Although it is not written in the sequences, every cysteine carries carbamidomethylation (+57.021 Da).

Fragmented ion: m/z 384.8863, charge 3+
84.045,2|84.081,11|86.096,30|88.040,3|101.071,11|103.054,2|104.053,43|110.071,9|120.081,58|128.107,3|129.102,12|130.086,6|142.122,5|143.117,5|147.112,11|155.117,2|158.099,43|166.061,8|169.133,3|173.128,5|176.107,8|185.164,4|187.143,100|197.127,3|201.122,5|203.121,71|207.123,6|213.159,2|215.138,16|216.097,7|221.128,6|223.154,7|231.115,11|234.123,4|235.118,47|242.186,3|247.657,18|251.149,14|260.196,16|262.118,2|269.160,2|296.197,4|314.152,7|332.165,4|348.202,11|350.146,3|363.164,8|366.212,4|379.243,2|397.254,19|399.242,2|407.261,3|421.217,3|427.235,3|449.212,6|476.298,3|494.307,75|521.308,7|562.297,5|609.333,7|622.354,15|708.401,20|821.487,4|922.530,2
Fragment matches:
84.08 → immonium K-NH3
86.10 → immonium L/I
88.04 → immonium D
104.05 → immonium M
110.07 → immonium H
129.10 → y(1)-H2O+
130.09 → y(1)-NH3+
147.11 → y(1)+
173.13 → int VT-CO
185.16 → int IV-CO
187.14 → int TI-CO
197.13 → int TI-H2O
201.12 → int VT
203.12 → a(2)+
207.12 → int PH-CO
213.16 → int IV
215.14 → int TI
223.15 → int HL-CO
231.12 → b(2)+
235.12 → int PH
242.19 → y(2)-H2O+
247.66 → y(4)++
251.15 → int HL
260.20 → y(2)+
314.15 → b(3)-H2O+
332.17 → b(3)+
348.20 → int PHL
350.15 → int DPH
379.24 → y(3)-H2O+
397.25 → y(3)+
427.24 → b(4)-H2O+
449.21 → int VDPH
476.30 → y(4)-H2O+
494.31 → y(4)+
609.33 → y(5)+
708.40 → y(6)+
821.49 → y(7)+
922.53 → y(8)+
Proposed peptide: MVTIVDPHLK
Chance of being right: 0.99
Modified residues: none | Elemental formula: C52H89N13O14S | Theoretical neutral mass: 1151.6373 Da | Cleavages seen: 8 of 9 | Protein match: Glucosidase II subunit alpha (MEDL_10364, A0A8S3QER1) | Location: 434-443 | Species: Mytilus edulis

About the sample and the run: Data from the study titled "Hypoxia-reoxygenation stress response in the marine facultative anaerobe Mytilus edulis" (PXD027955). Organism of origin: Mytilus edulis. Sample details: material: digestive gland mitochondria; extract: phosphoprotein enrichment; treatment: normoxic control. Cleavage enzyme: trypsin. Data were collected on Q Exactive.